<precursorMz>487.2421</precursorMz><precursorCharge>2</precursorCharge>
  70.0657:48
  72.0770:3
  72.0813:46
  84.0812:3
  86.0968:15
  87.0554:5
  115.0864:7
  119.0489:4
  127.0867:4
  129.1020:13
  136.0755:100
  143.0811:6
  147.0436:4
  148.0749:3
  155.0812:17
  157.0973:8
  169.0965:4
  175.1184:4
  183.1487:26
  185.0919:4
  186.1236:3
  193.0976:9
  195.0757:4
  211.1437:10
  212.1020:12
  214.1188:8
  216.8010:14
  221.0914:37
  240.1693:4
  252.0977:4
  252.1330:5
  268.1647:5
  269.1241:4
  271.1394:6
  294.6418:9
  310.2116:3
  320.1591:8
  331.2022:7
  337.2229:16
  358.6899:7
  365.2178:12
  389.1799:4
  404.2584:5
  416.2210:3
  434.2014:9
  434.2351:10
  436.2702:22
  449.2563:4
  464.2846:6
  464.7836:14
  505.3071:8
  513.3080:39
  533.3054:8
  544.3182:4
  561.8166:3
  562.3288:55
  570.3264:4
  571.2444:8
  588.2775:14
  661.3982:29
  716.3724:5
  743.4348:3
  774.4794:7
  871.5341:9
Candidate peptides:
#1 AADPAMELR: 0.90
Modified residues: none; Chemical formula: C40H68N12O14S; Calculated monoisotopic mass: 972.4699 Da; Error: -0.2 ppm; Intensity explained: 12%; Bonds covered: 3 of 8; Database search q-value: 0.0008; Organism: Mus musculus
Ions assigned: 70.0657 = imm. P | 86.0968 = imm. L/I | 115.0864 = a_2 | 143.0811 = b_2 | 175.1184 = y_1 | 358.6899 = y_6++ | 716.3724 = y_6
Likely co-fragmented peptide: YGVNPGPIVGTTRK (3+, m/z 486.94): 221.0914 = b_2 | 320.1591 = b_3 | 404.2584 = y_3 | 434.2014 = b_4 | 505.3071 = y_4 | 562.3288 = y_5 | 588.2775 = b_6 | 661.3982 = y_6 | 774.4794 = y_7 | 871.5341 = y_8

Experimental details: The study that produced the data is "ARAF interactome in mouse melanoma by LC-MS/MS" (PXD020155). The sample was prepared from Mus musculus. Proteolytic enzyme: trypsin. Setup: Q Exactive HF-X, HCD.